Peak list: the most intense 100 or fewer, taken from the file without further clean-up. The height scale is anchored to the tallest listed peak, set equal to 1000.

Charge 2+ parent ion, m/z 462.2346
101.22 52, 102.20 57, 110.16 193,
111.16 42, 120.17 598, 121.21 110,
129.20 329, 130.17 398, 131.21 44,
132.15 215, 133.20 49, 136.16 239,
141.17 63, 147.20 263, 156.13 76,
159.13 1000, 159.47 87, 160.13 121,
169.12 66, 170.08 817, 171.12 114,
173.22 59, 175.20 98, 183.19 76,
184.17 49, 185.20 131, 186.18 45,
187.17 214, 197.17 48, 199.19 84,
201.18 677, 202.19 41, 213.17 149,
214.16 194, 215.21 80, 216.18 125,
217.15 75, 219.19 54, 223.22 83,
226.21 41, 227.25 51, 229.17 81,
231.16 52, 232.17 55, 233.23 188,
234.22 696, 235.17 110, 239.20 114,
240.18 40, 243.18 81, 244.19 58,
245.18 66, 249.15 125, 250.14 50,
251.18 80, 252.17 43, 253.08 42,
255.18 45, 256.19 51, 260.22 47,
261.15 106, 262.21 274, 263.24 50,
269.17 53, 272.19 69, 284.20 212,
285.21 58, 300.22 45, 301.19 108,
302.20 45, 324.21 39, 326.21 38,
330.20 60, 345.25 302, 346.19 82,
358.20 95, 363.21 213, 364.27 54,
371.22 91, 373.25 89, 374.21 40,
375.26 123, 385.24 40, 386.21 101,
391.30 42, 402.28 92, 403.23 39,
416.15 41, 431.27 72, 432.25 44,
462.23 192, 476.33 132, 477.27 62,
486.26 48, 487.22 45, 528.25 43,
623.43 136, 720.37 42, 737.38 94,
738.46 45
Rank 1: WNFIESK, secure, 99%
Monoisotopic mass: 922.4549 Da | Error: -0.2 ppm | Cleavages seen: 6 of 6 | Source protein: Fatty acyl-CoA reductase (LOC725187, A0A7M6UQ04) | Residues: 315-321 | Taxon: Apis mellifera | Measured neutral mass: 922.455 Da | Order not shown by the fragments: none
Annotated peaks: imm F = 120.17, y1-H2O = 129.20, y1-NH3 = 130.17, y1 = 147.20, y2-H2O = 216.18, y2 = 234.22, b2-NH3 = 284.20, b2 = 301.19, y3-H2O = 345.25, y3 = 363.21, y3 M+1 = 364.27, b3-NH3 = 431.27, y4 = 476.33, y5 = 623.43, y6-NH3 = 720.37, y6 = 737.38, y6 M+1 = 738.46

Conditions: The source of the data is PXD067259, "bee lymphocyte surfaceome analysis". Sample species: Apis mellifera. Sample conditions: material: hemocytes; extract: cell-surface tryptic shaving peptides. Protein digestion was performed with trypsin. Acquisition details: instrument Orbitrap Exploris 240, fragmentation HCD. The fragment scans are low resolution (about ±0.5 m/z).